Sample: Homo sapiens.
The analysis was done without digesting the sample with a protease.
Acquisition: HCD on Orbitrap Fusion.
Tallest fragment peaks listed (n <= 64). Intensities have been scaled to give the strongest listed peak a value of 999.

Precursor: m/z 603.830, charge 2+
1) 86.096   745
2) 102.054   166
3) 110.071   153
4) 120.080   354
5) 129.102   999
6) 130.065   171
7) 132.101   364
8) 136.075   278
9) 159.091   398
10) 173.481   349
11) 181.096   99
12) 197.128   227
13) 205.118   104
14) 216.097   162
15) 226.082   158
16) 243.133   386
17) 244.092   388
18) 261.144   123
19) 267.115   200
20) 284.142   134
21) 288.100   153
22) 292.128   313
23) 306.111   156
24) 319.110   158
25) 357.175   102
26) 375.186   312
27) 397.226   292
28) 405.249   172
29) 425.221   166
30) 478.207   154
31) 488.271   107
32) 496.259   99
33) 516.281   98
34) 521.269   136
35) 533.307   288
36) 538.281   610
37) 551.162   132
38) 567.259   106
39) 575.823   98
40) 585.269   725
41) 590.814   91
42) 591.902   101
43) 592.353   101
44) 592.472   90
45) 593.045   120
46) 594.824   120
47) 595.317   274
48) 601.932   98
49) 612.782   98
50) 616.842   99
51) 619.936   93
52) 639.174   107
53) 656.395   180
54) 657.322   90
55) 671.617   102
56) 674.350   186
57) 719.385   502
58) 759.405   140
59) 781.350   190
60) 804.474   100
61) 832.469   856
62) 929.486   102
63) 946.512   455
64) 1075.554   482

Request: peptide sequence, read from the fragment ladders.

The neutral mass is 1205.645 Da for the 2+ precursor at m/z 603.830.

y series | from C-terminus | start H2O + H+ (19.018):
y1 132.101: +113.083 = L/I
y2 261.144: +129.043 = E
y3 375.186: +114.042 = N
y4 488.271: +113.085 = L/I
y5 674.350: +186.079 = W
Subtract the last y ion from the whole peptide (MH+): 532.30 = a gap (residues unknown)

Starting from a proton (1.007), the b series reads from the N-terminus:
b ion 405.249: +404.242 = a gap (residues unknown)
b ion 533.307: +128.058 = Q
b ion 719.385: +186.078 = W
b ion 832.469: +113.084 = L/I
b ion 946.512: +114.043 = N
b ion 1075.554: +129.042 = E
Last b -> MH+ - H2O (whole peptide): 113.09 = L/I

The steps fix [404.242]QWLNEL, where a mass stands for residues that they leave open. L stands for leucine or isoleucine, which have the same mass.

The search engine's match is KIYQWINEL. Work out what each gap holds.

- KIY: calculated 404.242, observed 404.242
Total: 1205.644 Da calculated, 1205.645 Da from the precursor.

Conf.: very high
Fragment matches:
mz,ion
86.096,imm(L/I)
102.054,imm(E)
132.101,y1
136.075,imm(Y)
159.091,imm(W)
216.097,int NE-CO
226.082,int NE-H2O
243.133,y2-H2O
244.092,int NE
261.144,y2
292.128,int YQ
357.175,y3-H2O
375.186,y3
405.249,b3
478.207,int YQW
488.271,y4
516.281,b4-NH3
533.307,b4
538.281,b8^2+
594.824,precursor-H2O^2+
595.317,precursor-NH3^2+
657.322,y5-NH3
674.350,y5
719.385,b5
804.474,a6
832.469,b6
929.486,b7-NH3
946.512,b7
1075.554,b8